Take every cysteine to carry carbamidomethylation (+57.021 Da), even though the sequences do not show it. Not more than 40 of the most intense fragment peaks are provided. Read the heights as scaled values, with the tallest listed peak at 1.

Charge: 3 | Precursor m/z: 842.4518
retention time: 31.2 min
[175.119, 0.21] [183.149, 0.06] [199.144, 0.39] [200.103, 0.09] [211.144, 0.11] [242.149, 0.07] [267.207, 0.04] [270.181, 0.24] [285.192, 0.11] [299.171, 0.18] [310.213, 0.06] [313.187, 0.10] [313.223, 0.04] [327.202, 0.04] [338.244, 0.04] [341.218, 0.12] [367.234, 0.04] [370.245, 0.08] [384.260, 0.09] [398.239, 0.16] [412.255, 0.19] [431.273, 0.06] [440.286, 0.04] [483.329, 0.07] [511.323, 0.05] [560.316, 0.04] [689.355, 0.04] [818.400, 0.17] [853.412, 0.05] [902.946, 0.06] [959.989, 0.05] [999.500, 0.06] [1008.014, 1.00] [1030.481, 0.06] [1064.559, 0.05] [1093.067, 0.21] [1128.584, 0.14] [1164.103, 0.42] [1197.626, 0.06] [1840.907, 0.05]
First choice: VVAAGIPLVYINREPDEEEQKR
Chance of being right: 0.99
PTMs: none; Monoisotopic mass: 2524.3286 Da; Taxon: Roseburia intestinalis; Measured neutral mass: 2524.334 Da
Interpreted peaks:
ion	m/z
y1	175.119
y3	431.273
y4	560.316
y5	689.355
y6	818.400
y8	1030.481
y13^2+	853.412
y14^2+	902.946
y16^2+	1008.014
y17^2+	1064.559
y18^2+	1093.067
y19^2+	1128.584
y20^2+	1164.103
b2	199.144
b3	270.181
b4	341.218
b5	398.239
b6	511.323
y16-NH3^2+	999.500
a4	313.223
a5	370.245
a6	483.329
int. IP-CO	183.149
int. AAG	200.103
int. IP	211.144
int. VAA	242.149
int. VAAG	299.171
int. PLV	310.213
int. AAGI	313.187

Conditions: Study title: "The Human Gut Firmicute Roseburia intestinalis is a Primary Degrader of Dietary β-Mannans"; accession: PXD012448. Sample species: Roseburia intestinalis L1-82. Sample details: strain: L1-82; genome: PRJNA30005; medium: YCFA with 0.5% acetylated galactoglucomannan; time: mid-exponential phase. Cleavage enzyme: trypsin. Precursors were fragmented using HCD; instrument: Q Exactive.